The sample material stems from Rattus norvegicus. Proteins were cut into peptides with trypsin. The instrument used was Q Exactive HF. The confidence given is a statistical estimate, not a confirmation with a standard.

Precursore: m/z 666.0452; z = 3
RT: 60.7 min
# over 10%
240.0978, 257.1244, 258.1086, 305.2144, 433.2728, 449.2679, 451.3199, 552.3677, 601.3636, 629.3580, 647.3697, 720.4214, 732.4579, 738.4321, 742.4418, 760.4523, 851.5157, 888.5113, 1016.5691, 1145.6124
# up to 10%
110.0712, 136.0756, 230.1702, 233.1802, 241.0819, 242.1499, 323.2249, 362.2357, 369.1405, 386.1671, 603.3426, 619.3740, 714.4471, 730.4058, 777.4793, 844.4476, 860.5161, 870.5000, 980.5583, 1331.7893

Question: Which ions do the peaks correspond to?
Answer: y1 = 451.3199 | y2 = 552.3677 | y4 = 738.4321 | y5 = 851.5157 | y6 = 980.5583 | b1 = 362.2357 | b2 = 449.2679 | b4 = 647.3697 | b5 = 760.4523 | b6 = 888.5113 | b7 = 1016.5691 | b8 = 1145.6124 | y4-H2O = 720.4214 | b4-H2O = 629.3580 | b5-H2O = 742.4418 | b6-H2O = 870.5000 | a4 = 619.3740 | a5 = 732.4579 | a6 = 860.5161 | internal QE-H2O = 240.0978 | internal LQ = 242.1499 | internal QQ = 257.1244 | internal QE = 258.1086 | internal QQE = 386.1671 | cleaved tag = 305.2144

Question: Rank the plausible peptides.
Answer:
1. [TMTpro]-GSPTLQQELADTK[TMTpro]	confident